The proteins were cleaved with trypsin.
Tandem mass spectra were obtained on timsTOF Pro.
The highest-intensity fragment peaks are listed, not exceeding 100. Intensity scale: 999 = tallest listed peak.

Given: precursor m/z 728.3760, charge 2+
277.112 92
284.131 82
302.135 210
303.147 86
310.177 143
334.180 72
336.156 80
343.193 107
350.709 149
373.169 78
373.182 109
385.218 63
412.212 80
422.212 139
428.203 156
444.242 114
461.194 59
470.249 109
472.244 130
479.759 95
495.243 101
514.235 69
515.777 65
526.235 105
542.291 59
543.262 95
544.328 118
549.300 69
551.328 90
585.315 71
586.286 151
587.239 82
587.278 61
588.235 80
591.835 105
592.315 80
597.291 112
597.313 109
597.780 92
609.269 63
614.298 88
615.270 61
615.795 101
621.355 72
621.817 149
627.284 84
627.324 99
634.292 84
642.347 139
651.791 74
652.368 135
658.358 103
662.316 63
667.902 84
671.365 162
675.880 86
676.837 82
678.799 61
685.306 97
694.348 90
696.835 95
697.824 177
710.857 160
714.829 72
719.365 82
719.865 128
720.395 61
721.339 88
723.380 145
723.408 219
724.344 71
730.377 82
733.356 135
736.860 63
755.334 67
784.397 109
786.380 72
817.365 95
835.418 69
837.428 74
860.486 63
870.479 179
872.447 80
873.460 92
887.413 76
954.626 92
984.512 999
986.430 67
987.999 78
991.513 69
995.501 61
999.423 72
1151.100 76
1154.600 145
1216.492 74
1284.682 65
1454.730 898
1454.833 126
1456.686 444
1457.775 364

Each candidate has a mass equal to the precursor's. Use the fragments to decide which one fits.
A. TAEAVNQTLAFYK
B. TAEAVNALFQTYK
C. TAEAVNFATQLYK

The peptide is TAEAVNFATQLYK (C). In terms of matched b and y ions, the counts are 10 for A, 10 for B and 14 for C.

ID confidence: confident, 99%
Marked peaks: b3 302.135, y2 310.177, b4 373.169, b5 472.244, y9^2 542.291, y4 551.328, b6 586.286, y11^2 642.347, y5 652.368, prec-H2O^2 719.365, prec-NH3^2 719.865, y6 723.408, b7 733.356, b8-H2O 786.380, y7 870.479, b9-H2O 887.413, y8 984.512, y10 1154.600